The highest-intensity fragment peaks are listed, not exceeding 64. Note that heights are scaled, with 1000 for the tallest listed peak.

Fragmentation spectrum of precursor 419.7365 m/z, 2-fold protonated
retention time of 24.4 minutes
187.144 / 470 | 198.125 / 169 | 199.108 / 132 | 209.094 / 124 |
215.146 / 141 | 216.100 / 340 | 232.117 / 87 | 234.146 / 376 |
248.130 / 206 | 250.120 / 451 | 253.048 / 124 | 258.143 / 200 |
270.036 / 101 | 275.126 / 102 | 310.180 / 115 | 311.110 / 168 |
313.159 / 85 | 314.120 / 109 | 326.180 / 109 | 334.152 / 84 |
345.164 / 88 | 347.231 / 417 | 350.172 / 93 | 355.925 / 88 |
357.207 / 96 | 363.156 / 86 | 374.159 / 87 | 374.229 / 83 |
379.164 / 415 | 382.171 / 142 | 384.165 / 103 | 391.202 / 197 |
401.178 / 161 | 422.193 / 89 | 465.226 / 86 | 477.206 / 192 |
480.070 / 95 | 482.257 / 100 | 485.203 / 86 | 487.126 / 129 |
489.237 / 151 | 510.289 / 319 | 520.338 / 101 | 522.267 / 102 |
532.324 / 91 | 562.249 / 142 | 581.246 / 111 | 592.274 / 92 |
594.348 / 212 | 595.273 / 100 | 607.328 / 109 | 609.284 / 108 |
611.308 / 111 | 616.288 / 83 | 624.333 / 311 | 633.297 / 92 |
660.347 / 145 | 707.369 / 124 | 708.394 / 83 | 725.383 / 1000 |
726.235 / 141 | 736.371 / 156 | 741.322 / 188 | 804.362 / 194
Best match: ITNYLSK
Certainty: 98%
PTMs: none
Elemental formula: C38H63N9O12
Precursor mass error: -1.4 ppm
Share of listed intensity explained: 32%
Backbone bonds with an ion: 5 of 6
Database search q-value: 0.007
Species: Rattus norvegicus
Precursor neutral mass: 837.458 Da
Order taken from the database: S6-K7
Ions assigned:
m/z 234.146: y2
m/z 347.231: y3
m/z 510.289: y4
m/z 624.333: y5
m/z 725.383: y6
m/z 707.369: y6-H2O
m/z 187.144: a2
m/z 379.164: int TNY

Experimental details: The sample was obtained from Rattus norvegicus. Conditions of this sample: strain: Sprague-Dawley; material: liver tissue. The protease used was trypsin. Instrument of acquisition: impact II.